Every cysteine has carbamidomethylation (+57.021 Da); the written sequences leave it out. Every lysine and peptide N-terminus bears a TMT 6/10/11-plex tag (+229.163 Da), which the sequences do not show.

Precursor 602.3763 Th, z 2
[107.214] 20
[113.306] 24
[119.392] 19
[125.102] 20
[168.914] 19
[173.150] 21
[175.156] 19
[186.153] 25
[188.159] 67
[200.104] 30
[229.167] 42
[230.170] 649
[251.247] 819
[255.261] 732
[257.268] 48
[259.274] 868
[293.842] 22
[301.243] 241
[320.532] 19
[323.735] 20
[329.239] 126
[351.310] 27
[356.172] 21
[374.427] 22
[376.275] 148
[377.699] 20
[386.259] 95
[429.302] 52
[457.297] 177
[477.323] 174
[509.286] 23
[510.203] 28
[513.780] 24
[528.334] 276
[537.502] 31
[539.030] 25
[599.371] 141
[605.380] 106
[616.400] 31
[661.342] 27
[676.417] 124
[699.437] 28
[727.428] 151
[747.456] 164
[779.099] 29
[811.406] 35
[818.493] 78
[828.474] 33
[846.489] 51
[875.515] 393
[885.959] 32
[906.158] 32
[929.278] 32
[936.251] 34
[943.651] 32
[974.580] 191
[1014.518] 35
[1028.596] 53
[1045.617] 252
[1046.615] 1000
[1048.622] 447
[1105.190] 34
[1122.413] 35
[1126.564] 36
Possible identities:
1. VGAAAQTK [very strong, 99%]
Modified residues: only the fixed ones; Calculated monoisotopic mass: 1202.7389 Da; Error: -0.7 ppm; Matched intensity: 37%; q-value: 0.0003; Source protein: ATP synthase subunit alpha (MGAL_10B056553, A0A8B6CRC1); Taxon: Mytilus galloprovincialis; Order not shown by the fragments: none
Identified fragments: 376.275 = y1, 477.323 = y2, 605.380 = y3, 676.417 = y4, 747.456 = y5, 818.493 = y6, 875.515 = y7, 329.239 = b1, 386.259 = b2, 457.297 = b3, 528.334 = b4, 599.371 = b5, 727.428 = b6, 828.474 = b7, 301.243 = a1, 429.302 = a3, 699.437 = a6, 200.104 = int. GAA, 230.170 = cleaved tag

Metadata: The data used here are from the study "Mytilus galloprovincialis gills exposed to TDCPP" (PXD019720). The sample under study is from Mytilus galloprovincialis. Sample conditions: run type: fraction series; material: gills; mixed conditions: control, solvent control (acetone) and TDCPP 10 µg/L at 7 and 28 days; extract: high pH reversed-phase peptide fraction; fraction: fraction 5. Digestion: trypsin. Instrument for these spectra: LTQ Orbitrap Elite.